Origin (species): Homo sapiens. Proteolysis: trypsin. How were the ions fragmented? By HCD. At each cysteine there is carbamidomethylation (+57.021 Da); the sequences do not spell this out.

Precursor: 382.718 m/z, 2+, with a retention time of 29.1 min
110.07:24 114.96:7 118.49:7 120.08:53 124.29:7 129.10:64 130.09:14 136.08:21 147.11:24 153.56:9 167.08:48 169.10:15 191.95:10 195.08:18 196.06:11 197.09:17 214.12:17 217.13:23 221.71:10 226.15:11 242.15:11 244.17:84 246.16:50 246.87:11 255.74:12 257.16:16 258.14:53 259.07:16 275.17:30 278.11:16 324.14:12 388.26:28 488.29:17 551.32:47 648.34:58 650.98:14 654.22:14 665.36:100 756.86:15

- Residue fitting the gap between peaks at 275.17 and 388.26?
  Here the gap is 113.09, a match for leucine or isoleucine (L/I) with its residue mass of 113.08.

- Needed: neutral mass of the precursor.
  763.421 Da, from (m/z − 1.00728) × 2.

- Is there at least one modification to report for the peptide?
  No, none to report.

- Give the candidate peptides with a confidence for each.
  VNYLQK 99%

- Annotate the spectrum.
  y1-18 = 129.10; y1-17 = 130.09; Y immonium = 136.08; y1 = 147.11; b2-17 = 197.09; b2 = 214.12; int(LQ) = 242.15; y2-18 = 257.16; y2-17 = 258.14; y2 = 275.17; int(NY) = 278.11; y3 = 388.26; y4 = 551.32; y5-17 = 648.34; y5 = 665.36

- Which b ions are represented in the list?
  b2.

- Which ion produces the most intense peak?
  At m/z 665.36 the ion is y5, which denotes the last 5 residues (NYLQK), charge 1+.